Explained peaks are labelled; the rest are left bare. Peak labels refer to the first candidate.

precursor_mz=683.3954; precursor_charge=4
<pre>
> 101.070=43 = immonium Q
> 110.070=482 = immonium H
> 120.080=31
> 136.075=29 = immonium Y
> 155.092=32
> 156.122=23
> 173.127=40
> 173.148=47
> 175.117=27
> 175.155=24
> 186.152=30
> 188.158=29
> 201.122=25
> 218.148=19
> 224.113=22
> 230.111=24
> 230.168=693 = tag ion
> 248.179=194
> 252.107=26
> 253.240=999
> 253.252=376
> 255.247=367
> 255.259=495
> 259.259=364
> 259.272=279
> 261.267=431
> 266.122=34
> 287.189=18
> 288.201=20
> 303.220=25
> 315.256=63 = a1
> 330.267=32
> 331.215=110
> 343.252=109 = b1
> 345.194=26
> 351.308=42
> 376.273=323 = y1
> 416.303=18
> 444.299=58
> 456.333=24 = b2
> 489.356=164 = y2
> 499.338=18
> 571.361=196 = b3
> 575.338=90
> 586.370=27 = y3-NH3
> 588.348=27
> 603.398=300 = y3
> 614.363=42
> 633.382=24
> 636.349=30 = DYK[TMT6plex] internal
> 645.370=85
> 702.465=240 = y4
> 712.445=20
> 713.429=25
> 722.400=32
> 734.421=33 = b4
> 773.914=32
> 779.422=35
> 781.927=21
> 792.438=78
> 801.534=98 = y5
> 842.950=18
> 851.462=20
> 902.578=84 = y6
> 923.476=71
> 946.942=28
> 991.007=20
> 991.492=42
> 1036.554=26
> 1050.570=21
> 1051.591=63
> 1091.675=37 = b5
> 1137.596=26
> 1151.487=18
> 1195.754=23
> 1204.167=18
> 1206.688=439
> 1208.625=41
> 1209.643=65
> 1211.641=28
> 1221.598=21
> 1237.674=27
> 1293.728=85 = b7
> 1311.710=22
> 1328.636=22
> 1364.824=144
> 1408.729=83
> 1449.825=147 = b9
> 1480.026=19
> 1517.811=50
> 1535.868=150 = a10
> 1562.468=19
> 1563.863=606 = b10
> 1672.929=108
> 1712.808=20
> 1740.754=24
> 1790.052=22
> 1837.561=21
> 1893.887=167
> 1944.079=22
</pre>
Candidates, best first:
#1 [TMT6plex]-LLDYK[TMT6plex]N[Deamidated]SVGNHQTVVNLK[TMT6plex]	0.98
Modifications: a TMT 6/10/11-plex tag on the N-terminus, a TMT 6/10/11-plex tag on K5, deamidation on N6 and a TMT 6/10/11-plex tag on K18; Monoisotopic mass: 2729.5685 Da; Matched intensity: 38%; Bonds covered: 14 of 17; Species: Mytilus galloprovincialis; Neutral mass: 2729.552 Da; Order taken from the database: N6-S7, V8-G9, H11-Q12

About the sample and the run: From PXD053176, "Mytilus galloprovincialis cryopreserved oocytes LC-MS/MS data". Sample species: Mytilus galloprovincialis. Recorded for this sample: material: oocytes; multiplexed conditions: seawater control, DMSO 1.5 M, ethylene glycol 1.5 M, each cryoprotectant with flash freezing or monitored slow freezing; fraction: 7. Digestion protease: trypsin. For these measurements the instrument was LTQ Orbitrap Elite.